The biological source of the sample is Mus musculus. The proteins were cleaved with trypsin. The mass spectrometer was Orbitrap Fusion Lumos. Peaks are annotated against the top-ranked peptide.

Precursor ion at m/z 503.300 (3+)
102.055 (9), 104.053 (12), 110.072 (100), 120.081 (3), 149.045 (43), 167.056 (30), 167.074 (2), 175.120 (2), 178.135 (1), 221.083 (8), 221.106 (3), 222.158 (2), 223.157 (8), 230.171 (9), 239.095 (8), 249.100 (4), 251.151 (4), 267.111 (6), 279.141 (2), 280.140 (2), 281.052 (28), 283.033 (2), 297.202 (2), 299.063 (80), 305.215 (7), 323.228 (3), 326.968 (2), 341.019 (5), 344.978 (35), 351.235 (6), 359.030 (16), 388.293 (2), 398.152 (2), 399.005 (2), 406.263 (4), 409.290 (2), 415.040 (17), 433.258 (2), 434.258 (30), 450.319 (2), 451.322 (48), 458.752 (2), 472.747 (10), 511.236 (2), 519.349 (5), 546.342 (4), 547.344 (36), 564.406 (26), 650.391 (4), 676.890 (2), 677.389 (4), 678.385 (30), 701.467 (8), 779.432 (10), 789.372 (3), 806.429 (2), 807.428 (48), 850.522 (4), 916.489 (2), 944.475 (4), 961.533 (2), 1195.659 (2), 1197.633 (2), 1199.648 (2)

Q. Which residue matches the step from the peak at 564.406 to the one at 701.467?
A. gap=137.061; residue=histidine (H); residue mass=137.059

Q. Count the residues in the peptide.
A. A total of 7 residues.

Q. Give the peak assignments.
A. 451.322 is y_1 +K(tmtpro), 564.406 is y_2 +I, 701.467 is y_3 +H, 351.235 is y_3^2, 434.258 is b_1 +(tmtpro)-E, 547.344 is b_2 +I, 678.385 is b_3 +M, 807.428 is b_4 +E, 472.747 is b_5^2 +H, 406.263 is a_1, 519.349 is a_2, 650.391 is a_3, 779.432 is a_4, 223.157 is int. HI-CO, 249.100 is int. EH-H2O, 251.151 is int. HI, 267.111 is int. EH, 398.152 is int. MEH, 511.236 is int. IMEH, 102.055 is Imm-E, 104.053 is Imm-M, 110.072 is Imm-H, 305.215 is tag ion

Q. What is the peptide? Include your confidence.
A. (tmtpro)-EIMEHIK(tmtpro), 85%; or (tmtpro)-ELMEHLK(tmtpro), 15%
I/L variants: identical fragment masses.

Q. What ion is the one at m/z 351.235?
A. The ion at m/z 351.235 is y_3^2, corresponding to the last 3 residues (HIK), charge 2+.

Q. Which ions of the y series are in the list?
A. y1, y2 and y3.

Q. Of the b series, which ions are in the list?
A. b1, b2, b3, b4 and b5.